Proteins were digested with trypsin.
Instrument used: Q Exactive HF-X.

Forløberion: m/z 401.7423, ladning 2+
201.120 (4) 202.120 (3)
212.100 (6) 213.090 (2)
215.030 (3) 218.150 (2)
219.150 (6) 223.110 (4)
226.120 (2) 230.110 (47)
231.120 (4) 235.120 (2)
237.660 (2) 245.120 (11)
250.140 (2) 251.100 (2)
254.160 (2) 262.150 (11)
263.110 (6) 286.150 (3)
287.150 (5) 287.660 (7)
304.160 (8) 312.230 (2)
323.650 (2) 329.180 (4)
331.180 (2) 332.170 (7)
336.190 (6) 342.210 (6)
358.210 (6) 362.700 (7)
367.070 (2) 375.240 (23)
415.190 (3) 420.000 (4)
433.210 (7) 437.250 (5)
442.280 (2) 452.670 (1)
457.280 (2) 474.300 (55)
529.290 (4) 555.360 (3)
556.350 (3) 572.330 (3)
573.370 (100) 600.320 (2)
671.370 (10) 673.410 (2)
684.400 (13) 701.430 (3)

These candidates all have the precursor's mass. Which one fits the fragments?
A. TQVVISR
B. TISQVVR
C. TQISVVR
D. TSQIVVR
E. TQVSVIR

(A)
A count of matched b and y ions gives 8 for A, 2 for B, 4 for C, 2 for D and 6 for E.

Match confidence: confident
Fragment matches: 202.120 (a2) | 212.100 (b2-H2O) | 213.090 (b2-NH3) | 230.110 (b2) | 237.660 (y4(2+)) | 245.120 (y2-NH3) | 262.150 (y2) | 329.180 (b3) | 342.210 (y6-H2O(2+)) | 358.210 (y3-NH3) | 375.240 (y3) | 457.280 (y4-NH3) | 474.300 (y4) | 555.360 (y5-H2O) | 556.350 (y5-NH3) | 573.370 (y5) | 684.400 (y6-NH3) | 701.430 (y6)